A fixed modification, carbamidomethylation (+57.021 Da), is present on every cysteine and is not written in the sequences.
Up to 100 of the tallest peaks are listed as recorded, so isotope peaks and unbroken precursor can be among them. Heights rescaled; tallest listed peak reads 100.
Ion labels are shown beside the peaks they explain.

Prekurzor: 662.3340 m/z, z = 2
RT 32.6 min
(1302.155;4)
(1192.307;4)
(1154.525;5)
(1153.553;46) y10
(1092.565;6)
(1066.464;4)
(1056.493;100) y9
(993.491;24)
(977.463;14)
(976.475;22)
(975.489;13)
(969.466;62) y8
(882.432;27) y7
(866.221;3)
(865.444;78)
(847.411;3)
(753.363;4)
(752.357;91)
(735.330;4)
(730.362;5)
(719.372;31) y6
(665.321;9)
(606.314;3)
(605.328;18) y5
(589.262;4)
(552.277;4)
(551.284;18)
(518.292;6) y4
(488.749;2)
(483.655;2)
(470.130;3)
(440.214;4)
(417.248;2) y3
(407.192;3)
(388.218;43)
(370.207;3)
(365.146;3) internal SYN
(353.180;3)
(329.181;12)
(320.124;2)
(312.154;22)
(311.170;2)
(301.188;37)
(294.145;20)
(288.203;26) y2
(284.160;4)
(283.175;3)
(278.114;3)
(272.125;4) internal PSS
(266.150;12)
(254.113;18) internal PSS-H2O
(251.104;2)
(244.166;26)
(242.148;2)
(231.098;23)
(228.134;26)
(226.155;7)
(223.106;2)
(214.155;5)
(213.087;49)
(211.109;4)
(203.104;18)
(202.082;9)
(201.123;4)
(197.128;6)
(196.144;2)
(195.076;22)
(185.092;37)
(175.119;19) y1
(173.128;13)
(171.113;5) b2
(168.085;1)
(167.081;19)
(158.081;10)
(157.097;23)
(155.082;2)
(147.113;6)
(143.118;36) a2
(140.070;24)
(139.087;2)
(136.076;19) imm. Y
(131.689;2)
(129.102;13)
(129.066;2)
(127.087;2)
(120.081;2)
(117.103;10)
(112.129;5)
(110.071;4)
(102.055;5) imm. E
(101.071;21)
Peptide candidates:
1) GLPSSYNSTEIR [0.99]
Calculated mass: 1322.6466 Da; Precursor mass error: +5.1 ppm; Explained intensity: 32%; Protein match: DUF4912 domain-containing protein (TPE_1104, S5ZTY4); Residues: 79-90; Order not fixed by the main ion series: G1-L2
Apparently also in the isolation window: ETVQLSNYSGPK, 2+, precursor 661.83. Ions: y1 147.113 | b2 231.098 | y2 244.166 | y3 301.188 | y4 388.218 | y5 551.284 | y6 665.321 | y7 752.357 | y8 865.444 | y10 1092.565

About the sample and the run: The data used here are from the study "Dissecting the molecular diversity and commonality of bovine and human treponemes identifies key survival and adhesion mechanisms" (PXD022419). enzyme=trypsin. Acquisition was done on Q Exactive.